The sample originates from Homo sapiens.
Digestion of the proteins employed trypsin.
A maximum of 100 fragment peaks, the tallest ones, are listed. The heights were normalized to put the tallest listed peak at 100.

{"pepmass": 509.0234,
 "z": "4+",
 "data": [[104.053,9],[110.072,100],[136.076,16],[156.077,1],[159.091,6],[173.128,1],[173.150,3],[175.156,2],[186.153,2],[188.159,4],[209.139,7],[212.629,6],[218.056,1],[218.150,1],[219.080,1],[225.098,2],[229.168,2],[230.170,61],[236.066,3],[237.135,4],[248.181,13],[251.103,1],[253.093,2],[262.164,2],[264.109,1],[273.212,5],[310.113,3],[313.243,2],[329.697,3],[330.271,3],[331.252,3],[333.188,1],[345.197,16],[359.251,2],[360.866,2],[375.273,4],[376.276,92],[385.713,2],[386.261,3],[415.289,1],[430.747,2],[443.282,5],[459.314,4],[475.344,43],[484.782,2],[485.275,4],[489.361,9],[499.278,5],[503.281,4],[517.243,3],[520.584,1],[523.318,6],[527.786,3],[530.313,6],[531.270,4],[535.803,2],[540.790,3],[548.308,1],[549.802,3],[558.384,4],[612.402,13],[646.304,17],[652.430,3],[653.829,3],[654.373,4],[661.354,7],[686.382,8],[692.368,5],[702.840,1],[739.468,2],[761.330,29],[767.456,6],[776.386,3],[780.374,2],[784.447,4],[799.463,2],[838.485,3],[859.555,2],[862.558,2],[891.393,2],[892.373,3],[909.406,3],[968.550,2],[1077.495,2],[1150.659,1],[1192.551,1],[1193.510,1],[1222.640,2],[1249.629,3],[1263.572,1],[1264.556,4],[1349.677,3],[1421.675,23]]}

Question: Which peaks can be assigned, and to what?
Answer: M immonium = 104.053, H immonium = 110.072, W immonium = 159.091, int HV-28 = 209.139, int DH-28 = 225.098, intact tag = 230.170, int HV = 237.135, int DH = 253.093, int GDH = 310.113, b(1) = 345.197, y(1)-17 = 359.251, y(1) = 376.276, int K(tmt)G = 415.289, y(2) = 475.344, a(2) = 503.281, int K(tmt)GD = 530.313, y(3) = 612.402, b(3) = 646.304, b(7)^2+ = 653.829, int DMK(tmt)G = 661.354, b(4) = 761.330, y(5) = 784.447, b(5) = 892.373, b(6) = 1249.629, b(8) = 1421.675

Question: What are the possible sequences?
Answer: (tmt)-DWDDMK(tmt)GDHVK(tmt)
Chance of being right: 0.99

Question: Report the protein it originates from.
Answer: Tyrosine-protein kinase Fyn (FYN, P06241), residues 191 to 201.